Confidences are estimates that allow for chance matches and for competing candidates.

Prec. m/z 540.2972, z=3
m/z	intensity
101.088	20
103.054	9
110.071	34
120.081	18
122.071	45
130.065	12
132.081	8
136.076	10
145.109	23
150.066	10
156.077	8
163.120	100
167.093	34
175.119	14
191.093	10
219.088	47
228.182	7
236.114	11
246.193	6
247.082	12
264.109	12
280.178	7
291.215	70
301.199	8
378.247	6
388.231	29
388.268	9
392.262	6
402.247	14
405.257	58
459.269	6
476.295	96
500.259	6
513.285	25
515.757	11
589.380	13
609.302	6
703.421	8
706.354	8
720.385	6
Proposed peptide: (+144.10)-H(+57.02)STIFENLANK(+144.10) [low, 50%]; (+144.10)-HSTIFE(+57.02)NLANK(+144.10) [very low, 20%]
Measured neutral mass: 1617.870 Da
Peak assignments (first sequence):
y1	291.215
y2	405.257
y3	476.295
y4	589.380
y5	703.421
b7++	515.757
y2-NH3	388.231
y3-NH3	459.269
immonium H	110.071
immonium F	120.081
intact tag	145.109

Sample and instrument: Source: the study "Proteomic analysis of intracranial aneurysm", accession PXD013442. The biological source of the sample is Homo sapiens. Recorded for this sample: material: brain vessel tissue; groups in itraq mix: control and three intracranial aneurysm subgroups (pooled). The protease used was trypsin. Mass spectrometer: LTQ Orbitrap. Fragmentation method: HCD.